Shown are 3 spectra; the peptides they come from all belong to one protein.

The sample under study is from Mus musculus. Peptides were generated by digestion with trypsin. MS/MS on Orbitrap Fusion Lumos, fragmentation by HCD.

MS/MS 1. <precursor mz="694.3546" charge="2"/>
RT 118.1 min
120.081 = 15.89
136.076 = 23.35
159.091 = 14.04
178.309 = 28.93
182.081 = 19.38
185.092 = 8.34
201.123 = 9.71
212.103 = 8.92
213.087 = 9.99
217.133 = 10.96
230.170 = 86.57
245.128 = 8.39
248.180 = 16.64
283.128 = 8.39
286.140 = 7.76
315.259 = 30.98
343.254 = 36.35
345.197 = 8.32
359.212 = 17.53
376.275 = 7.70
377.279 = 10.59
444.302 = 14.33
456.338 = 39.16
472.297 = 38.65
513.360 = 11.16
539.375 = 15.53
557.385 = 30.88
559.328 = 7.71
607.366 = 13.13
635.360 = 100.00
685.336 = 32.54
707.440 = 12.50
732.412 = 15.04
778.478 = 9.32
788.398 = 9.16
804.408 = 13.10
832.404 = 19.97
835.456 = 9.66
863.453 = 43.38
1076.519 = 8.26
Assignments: 182.081 (y1), 283.128 (y2), 359.212 (b1), 472.297 (b2), 635.360 (b3), 732.412 (b4), 863.453 (b5), 444.302 (a2), 607.366 (a3), 835.456 (a5), 136.076 (imm. Y), 230.170 (tag ion)
Top hit: (+229.16)-ELYPMIETY (99%)

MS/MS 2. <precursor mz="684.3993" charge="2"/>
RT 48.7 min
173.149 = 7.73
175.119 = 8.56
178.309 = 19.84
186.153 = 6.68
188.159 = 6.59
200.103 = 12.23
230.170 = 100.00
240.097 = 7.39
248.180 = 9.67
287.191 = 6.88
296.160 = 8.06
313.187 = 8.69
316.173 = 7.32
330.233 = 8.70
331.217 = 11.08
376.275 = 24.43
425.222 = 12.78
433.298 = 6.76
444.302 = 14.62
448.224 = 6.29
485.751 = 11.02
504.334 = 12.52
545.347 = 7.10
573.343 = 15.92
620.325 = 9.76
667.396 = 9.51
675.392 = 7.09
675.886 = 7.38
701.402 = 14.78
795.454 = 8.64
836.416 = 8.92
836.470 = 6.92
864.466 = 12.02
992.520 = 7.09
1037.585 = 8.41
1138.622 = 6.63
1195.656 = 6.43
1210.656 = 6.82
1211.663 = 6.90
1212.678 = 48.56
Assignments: 376.275 (y1), 504.334 (y2), 667.396 (y3), 795.454 (y4), 1037.585 (y6), 331.217 (b1), 444.302 (b2), 573.343 (b3), 701.402 (b4), 864.466 (b5), 992.520 (b6), 545.347 (a3), 836.470 (a5), 675.392 (p-H2O(2+)), 675.886 (p-NH3(2+)), 230.170 (tag ion)
Top hit: (+229.16)-TLEQYQK(+229.16) (99%)

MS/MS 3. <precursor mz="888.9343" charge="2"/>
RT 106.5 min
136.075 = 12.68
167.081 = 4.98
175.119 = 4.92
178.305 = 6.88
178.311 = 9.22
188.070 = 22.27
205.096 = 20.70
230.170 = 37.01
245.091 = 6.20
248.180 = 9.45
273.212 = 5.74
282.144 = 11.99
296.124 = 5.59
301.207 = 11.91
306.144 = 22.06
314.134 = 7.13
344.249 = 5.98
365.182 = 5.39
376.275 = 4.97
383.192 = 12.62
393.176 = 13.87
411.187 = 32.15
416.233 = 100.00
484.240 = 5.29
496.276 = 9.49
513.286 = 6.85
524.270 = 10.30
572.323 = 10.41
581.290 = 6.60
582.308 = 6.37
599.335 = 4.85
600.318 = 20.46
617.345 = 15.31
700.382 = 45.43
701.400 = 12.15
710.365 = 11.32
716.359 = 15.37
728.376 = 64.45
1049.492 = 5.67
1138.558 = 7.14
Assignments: 205.096 (y1), 306.144 (y2), 1049.492 (y9), 301.207 (b1), 416.233 (b2), 513.286 (b3), 600.318 (b4), 728.376 (b5), 1138.558 (b9), 582.308 (b4-H2O), 710.365 (b5-H2O), 273.212 (a1), 572.323 (a4), 700.382 (a5), 282.144 (internal PPS), 296.124 (internal PSE-H2O), 314.134 (internal PSE), 411.187 (internal PPSE), 484.240 (internal PSELG), 524.270 (internal PPSEL), 581.290 (internal PPSELG), 136.075 (imm. Y), 230.170 (tag ion)
Top hit: (+229.16)-ADPSQPPSELGYTW (99%)

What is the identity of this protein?
Glutamyl aminopeptidase (Enpep, P16406).

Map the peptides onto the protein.
ADPSQPPSELGYTW (558-571), ELYPMIETY (702-710), TLEQYQK (794-800).

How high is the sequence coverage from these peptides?
In residues: 30 of 945, or 3%.